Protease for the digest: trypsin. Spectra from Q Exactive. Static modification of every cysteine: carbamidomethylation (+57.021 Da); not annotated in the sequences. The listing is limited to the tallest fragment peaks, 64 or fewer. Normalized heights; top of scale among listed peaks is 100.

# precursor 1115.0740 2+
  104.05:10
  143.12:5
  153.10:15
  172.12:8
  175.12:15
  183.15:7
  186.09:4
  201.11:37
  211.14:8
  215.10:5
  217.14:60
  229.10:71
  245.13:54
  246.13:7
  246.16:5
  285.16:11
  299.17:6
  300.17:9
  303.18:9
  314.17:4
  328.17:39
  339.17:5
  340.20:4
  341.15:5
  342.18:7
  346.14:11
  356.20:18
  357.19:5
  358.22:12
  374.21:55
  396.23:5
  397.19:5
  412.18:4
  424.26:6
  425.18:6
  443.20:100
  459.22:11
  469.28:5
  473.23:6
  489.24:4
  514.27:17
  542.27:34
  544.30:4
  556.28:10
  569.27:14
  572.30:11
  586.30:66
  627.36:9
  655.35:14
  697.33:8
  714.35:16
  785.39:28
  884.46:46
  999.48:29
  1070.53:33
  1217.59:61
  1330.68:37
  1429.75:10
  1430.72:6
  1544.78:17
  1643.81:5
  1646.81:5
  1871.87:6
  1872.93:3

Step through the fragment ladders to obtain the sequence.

The 2+ precursor at m/z 1115.0740 corresponds to a neutral mass of 2228.133 Da.

y series, read from the C-terminus, beginning at water plus a proton (19.018):
y1 175.12: +156.10 = R
y2 246.16: +71.04 = A
y3 374.21: +128.05 = Q
y4 489.24: +115.03 = D
y5 586.30: +97.06 = P
y6 714.35: +128.05 = Q
y7 785.39: +71.04 = A
y8 884.46: +99.07 = V
y9 999.48: +115.02 = D
y10 1070.53: +71.05 = A
y11 1217.59: +147.06 = F
y12 1330.68: +113.09 = L/I
y13 1429.75: +99.07 = V
y14 1544.78: +115.03 = D
From the last y ion to the whole peptide (MH+): 684.36 = residues not identified by this step

Start at 1.007 (a proton) and follow the b series from the N-terminus:
b2 245.13: +244.12 = tentatively F + P, or L/I + M, order unknown
b3 358.22: +113.09 = L/I

b 358.22 plus y 1544.78 differs from the neutral mass plus two protons by 327.15 = residues not identified by this step

Putting the steps together: (244.12 Da)L(327.15 Da)DVLFADVAQPDQAR. This is not a full sequence. L = Leu or Ile.

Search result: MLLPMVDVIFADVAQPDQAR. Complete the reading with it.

- ML: calculated 244.125, observed 244.12
- PMV: calculated 327.162, observed 327.15
Its calculated mass is 2228.133 Da, and the precursor gives 2228.133.

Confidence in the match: almost certain
Peaks accounted for: 104.05 -> immonium M, 175.12 -> y(1), 183.15 -> int. LP-CO, 201.11 -> int. PM-CO, 211.14 -> int. LP, 215.10 -> int. VD, 217.14 -> a(2), 229.10 -> int. PM, 245.13 -> b(2), 246.16 -> y(2), 299.17 -> int. VAQ, 314.17 -> int. VDV, 328.17 -> int. PMV, 340.20 -> b(3)-H2O, 341.15 -> int. QPD, 342.18 -> int. LPM, 346.14 -> int. MVD, 357.19 -> y(3)-NH3, 358.22 -> b(3), 374.21 -> y(3), 412.18 -> int. AQPD, 443.20 -> int. PMVD, 489.24 -> y(4), 542.27 -> int. PMVDV, 569.27 -> y(5)-NH3, 586.30 -> y(5), 655.35 -> int. PMVDVI, 697.33 -> y(6)-NH3, 714.35 -> y(6), 785.39 -> y(7), 884.46 -> y(8), 999.48 -> y(9), 1070.53 -> y(10), 1217.59 -> y(11), 1330.68 -> y(12), 1429.75 -> y(13), 1544.78 -> y(14)